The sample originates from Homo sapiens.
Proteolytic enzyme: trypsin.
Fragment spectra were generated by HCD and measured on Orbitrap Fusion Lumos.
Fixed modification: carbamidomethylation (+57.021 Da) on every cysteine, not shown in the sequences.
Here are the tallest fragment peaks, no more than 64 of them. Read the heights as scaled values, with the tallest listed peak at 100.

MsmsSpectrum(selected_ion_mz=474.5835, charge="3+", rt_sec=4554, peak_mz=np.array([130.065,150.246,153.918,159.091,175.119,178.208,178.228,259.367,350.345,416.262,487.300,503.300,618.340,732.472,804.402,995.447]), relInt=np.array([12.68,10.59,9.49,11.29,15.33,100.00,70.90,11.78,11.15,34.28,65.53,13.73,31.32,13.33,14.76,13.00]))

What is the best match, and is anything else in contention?
LK[GG]FWDMAQLR (99%)

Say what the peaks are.
159.091 [imm. W], 175.119 [y1], 416.262 [y3], 487.300 [y4], 503.300 [b3], 618.340 [y5], 804.402 [b5]

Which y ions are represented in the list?
y1, y3, y4 and y5.

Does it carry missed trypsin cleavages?
No.

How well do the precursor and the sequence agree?
Theory gives m/z 474.5835; the error is then +0.1 ppm.